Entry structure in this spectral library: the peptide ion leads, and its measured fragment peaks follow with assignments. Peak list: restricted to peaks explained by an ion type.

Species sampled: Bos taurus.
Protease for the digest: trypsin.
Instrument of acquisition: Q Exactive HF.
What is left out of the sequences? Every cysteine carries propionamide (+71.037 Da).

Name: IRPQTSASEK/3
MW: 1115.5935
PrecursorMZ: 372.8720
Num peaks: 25
84.04 320 Imm-E-H2O
84.08 321 Imm-K-NH3
86.10 999 Imm-L/I
101.07 513 Imm-Q
102.06 112 Imm-E
129.10 361 y1-H2O
130.09 212 y1-NH3
147.11 484 y1
159.08 142 internal SA
175.12 508 b3-H2O^2
226.12 133 internal PQ
253.17 801 b2-NH3
254.16 216 internal RP
258.15 132 y2-H2O
270.19 430 b2
276.16 114 y2
289.68 115 b5-H2O^2
363.19 537 y3
416.21 119 y4-H2O
434.22 460 y4
493.26 151 y9-H2O^2
495.30 323 b4
502.26 233 y9^2
521.26 477 y5
622.30 195 y6
P(correct): 99%

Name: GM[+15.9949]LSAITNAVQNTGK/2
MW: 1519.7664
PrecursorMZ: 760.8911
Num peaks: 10
129.10 528 y1-H2O
204.13 331 y2
205.06 968 b2
318.15 507 b3
646.35 442 y6
690.34 435 b7
875.43 611 b9
932.48 999 y9
1045.57 513 y10
1116.60 490 y11
P(correct): 99%

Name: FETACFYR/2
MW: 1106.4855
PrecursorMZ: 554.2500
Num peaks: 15
102.06 94 Imm-E
120.08 999 Imm-F
136.08 102 Imm-Y
175.12 184 y1
249.12 593 a2
277.12 330 b2
330.15 51 y4^2
338.18 82 y2
360.16 52 b3-H2O
485.25 134 y3
659.29 254 y4
730.33 207 y5
831.38 629 y6
942.41 66 y7-H2O
960.42 110 y7
P(correct): 99%

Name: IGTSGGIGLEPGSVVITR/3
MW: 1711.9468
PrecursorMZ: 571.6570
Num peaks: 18
143.12 203 a2
155.08 156 internal PG
171.11 120 b2
175.12 309 y1
186.12 145 y3-H2O^2
276.16 153 y2
389.25 273 y3
405.74 188 y8-H2O^2
414.75 593 y8^2
455.23 116 b6-H2O
488.32 469 y4
587.38 227 y5
625.33 213 b8-H2O
643.34 119 b8
674.42 200 y6
731.45 371 y7
828.49 999 y8
885.46 164 b10
P(correct): 99%